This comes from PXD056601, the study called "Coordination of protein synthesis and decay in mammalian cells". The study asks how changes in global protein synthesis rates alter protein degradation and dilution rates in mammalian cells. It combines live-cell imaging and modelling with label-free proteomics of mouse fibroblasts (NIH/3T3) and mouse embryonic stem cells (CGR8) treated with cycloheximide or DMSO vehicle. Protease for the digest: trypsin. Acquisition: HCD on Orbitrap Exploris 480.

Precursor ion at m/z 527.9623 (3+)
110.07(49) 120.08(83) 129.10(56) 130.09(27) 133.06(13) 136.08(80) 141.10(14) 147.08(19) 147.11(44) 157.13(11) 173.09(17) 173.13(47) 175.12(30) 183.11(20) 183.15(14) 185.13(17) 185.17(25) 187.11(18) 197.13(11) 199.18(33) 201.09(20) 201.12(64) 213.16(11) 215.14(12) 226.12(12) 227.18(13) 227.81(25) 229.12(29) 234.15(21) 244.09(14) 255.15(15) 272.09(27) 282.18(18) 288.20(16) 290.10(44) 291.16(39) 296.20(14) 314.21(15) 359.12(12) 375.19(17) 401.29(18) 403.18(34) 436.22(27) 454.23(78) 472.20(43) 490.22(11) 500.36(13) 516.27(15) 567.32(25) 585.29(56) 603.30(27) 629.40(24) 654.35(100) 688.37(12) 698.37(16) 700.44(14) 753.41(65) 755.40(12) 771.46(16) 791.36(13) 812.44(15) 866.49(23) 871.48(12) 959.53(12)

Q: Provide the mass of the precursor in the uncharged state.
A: By the relation M = (m/z − 1.00728) × 3, M is 1580.865 Da.

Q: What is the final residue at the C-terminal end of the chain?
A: Lysine, written K.

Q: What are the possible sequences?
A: SSDIISLLVSIYGSK
Match confidence: near certain
Other contenders: -

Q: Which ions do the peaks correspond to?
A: 147.11 (y1 +K); 234.15 (y2 +S); 291.16 (y3 +G); 454.23 (y4 +Y); 567.32 (y5 +I); 654.35 (y6 +S); 753.41 (y7 +V); 866.49 (y8 +L); 290.10 (b3 +SSD); 403.18 (b4 +I); 516.27 (b5 +I); 603.30 (b6 +S); 129.10 (y1-H2O); 130.09 (y1-NH3); 436.22 (y4-H2O); 272.09 (b3-H2O); 585.29 (b6-H2O); 698.37 (b7-H2O); 147.08 (a2); 375.19 (a4); 173.13 (internal IS-CO); 183.11 (internal IS-H2O); 185.17 (internal LV-CO); 187.11 (internal VS); 199.18 (internal II-CO); 201.12 (internal IS); 213.16 (internal LV); 227.18 (internal II); 229.12 (internal DI); 296.20 (internal IIS-H2O); 314.21 (internal IIS); 136.08 (Imm-Y)
Likely interfering peptide: QVLLSAAEAAEVILR, charge 3, m/z 528.31; its peaks: 175.12 (y1); 288.20 (y2); 401.29 (y3); 500.36 (y4); 629.40 (y5); 700.44 (y6)